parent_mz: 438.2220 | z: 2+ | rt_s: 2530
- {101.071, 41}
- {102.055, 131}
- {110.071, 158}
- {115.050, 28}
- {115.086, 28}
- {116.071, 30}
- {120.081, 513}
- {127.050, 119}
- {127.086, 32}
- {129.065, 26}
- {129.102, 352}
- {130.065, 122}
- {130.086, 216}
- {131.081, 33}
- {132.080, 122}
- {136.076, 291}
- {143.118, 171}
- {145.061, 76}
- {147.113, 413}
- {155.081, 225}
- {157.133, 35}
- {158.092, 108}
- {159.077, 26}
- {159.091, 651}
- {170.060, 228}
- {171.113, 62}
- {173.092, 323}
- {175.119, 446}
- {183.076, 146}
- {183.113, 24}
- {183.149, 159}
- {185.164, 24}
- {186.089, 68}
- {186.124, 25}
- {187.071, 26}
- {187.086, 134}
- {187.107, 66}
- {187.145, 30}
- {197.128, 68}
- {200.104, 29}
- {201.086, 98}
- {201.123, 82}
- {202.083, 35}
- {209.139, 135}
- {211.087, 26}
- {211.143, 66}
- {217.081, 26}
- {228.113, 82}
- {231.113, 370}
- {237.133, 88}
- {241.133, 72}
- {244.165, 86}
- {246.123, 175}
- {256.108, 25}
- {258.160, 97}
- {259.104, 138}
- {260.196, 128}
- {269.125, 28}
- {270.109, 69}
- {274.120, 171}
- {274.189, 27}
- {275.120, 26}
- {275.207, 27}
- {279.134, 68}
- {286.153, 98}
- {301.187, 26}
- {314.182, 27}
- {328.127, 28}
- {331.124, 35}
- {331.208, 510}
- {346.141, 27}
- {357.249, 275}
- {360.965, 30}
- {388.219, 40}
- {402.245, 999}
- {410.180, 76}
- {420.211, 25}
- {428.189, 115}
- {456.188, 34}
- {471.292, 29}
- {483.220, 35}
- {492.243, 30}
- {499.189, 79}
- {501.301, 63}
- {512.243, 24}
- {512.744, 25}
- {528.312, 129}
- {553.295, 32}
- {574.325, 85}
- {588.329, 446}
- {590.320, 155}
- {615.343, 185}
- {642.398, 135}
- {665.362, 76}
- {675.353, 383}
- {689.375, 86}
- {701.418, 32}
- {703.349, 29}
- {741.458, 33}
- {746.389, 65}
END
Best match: EASWAGVR [firm]
PTMs: none
Molecular formula: C38H58N12O12
Explained intensity: 37%
Backbone bonds with an ion: 7 of 7
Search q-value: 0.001
Precursor neutral mass: 874.429 Da
Peak assignments:
175.119 → y1
274.189 → y2
331.208 → y3
402.245 → y4
588.329 → y5
675.353 → y6
746.389 → y7
201.086 → b2
158.092 → y1-NH3
314.182 → y3-NH3
286.153 → y5-NH3²⁺
183.076 → b2-H2O
270.109 → b3-H2O
456.188 → b4-H2O
102.055 → a1
173.092 → a2
159.091 → imm W

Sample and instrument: The digestion used trypsin. MS instrument: Q Exactive HF | fragmentation: HCD.